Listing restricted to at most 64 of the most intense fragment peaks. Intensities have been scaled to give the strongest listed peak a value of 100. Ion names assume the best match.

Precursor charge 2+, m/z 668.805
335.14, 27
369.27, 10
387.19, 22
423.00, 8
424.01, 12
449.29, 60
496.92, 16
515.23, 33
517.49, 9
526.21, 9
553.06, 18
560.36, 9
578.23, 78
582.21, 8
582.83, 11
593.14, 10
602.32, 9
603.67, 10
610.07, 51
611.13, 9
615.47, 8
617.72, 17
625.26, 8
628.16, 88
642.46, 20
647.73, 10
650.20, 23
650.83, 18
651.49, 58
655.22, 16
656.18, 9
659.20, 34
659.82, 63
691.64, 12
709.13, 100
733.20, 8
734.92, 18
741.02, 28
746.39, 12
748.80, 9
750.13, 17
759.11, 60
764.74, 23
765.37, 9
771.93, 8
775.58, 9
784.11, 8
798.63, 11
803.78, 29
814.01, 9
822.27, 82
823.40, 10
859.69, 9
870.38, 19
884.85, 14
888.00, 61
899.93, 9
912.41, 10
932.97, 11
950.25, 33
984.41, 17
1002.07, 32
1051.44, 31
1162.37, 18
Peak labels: y2 +C[+57.0215]R (335.14), y3 +N (449.29), y4 +E (578.23), y5 +M (709.13), y6 +L (822.27), y7 +Q (950.25), y8 +T (1051.44), y8(2+) (526.21), y9(2+) +L (582.83), b4 (387.19), b5 +Q (515.23), b6 +L (628.16), b7 +M (759.11), b10 +ENC[+57.0215] (1162.37), b8-H2O (870.38), b9-H2O (984.41), p-H2O(2+) (659.82), y6 isotope (823.40)
Sequences that fit: {"GDLTQLMENC[+57.0215]R": "firm"}
Molecular formula: C52H89N17O20S2
Calculated mass: 1335.5911 Da
Share of listed intensity explained: 50%
Observed mass: 1335.595 Da
Order not fixed by the main ion series: G1-D2

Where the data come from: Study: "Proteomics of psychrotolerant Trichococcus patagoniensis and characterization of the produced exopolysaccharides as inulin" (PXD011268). Taxon: Trichococcus patagoniensis. Experimental condition: strain: DSM 18806T; material: cells; treatment: growth at 30 °C; extract: French press lysate, in-gel tryptic digest; fraction: gel slice c. Proteins were digested with trypsin. Fragmentation was carried out by CID, with LTQ Orbitrap as the instrument. The fragment scans are low resolution (about ±0.5 m/z).